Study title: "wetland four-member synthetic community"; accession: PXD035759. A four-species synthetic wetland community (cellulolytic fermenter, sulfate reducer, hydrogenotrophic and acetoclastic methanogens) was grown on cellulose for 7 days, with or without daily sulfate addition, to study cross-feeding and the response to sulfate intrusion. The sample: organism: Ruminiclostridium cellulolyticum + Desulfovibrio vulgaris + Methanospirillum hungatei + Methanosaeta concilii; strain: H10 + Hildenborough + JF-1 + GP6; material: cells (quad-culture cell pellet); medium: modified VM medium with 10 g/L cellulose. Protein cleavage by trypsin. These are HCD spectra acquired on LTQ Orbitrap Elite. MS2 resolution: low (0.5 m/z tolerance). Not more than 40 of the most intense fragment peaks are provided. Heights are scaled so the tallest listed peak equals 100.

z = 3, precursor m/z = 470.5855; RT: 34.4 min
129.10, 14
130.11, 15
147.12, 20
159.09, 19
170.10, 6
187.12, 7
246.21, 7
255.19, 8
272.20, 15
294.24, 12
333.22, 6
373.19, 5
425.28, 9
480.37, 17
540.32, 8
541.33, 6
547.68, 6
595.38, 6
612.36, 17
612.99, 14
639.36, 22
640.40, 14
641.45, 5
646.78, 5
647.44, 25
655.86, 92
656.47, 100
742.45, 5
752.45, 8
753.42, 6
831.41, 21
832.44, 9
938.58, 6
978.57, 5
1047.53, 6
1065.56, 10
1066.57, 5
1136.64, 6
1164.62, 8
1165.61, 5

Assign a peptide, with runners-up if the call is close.
VSERPVFDFSVK [almost certain]

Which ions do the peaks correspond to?
- y1, 147.12
- y2, 246.21
- y3, 333.22
- y4, 480.37
- y5, 595.38
- y6, 742.45
- y8, 938.58
- y10++, 612.36
- y11++, 655.86
- b2, 187.12
- b10, 1164.62
- y1-H2O, 129.10
- y1-NH3, 130.11
- y11-H2O++, 646.78
- b2-NH3, 170.10
- b10 M+1, 1165.61